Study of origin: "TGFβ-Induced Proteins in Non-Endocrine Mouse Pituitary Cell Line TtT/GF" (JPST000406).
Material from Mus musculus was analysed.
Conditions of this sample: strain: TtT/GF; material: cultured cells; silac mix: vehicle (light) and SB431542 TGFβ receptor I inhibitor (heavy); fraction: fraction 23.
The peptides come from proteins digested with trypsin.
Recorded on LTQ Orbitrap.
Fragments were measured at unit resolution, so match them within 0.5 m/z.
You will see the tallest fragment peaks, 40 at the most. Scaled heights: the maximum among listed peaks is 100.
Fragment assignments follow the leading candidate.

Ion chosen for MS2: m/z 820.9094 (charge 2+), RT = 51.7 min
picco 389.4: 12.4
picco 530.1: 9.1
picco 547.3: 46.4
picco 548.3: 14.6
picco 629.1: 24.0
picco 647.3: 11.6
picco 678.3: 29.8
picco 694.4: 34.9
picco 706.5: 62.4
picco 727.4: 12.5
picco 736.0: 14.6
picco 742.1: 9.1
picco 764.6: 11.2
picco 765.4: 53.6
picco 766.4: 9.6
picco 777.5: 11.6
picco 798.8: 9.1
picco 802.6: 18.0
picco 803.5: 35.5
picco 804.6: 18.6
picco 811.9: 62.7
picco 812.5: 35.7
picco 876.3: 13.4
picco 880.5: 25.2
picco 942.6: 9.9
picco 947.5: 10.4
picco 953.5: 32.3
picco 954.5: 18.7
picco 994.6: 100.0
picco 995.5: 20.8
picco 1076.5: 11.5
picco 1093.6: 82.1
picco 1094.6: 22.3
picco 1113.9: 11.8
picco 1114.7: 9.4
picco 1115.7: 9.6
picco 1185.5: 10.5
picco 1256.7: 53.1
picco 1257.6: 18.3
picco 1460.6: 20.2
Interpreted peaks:
- 389.4: y3
- 547.3: y5
- 694.4: y6
- 765.4: y7
- 880.5: y8
- 994.6: y9
- 1093.6: y10
- 1256.7: y11
- 629.1: y11(2+)
- 678.3: y12(2+)
- 736.0: y13(2+)
- 764.6: y14(2+)
- 548.3: b5
- 647.3: b6
- 876.3: b8
- 947.5: b9
- 1094.6: b10
- 1460.6: b14
- 1076.5: b10-18 or y10-17
- 811.9: p-18(2+)
- 766.4: y7 isotope
- 995.5: y9 isotope
- 1257.6: y11 isotope
Peptide: LGDVYVNDAFGTAHR(+6.02)
Confidence in the match: confident
Mods: a heavy SILAC label on R15
Molecular formula: C66[13C]6H107N21O23
Calculated mass: 1639.8050 Da
Cleavages seen: 12 of 14
Stretches of unproven order: G11-T12, A13-H14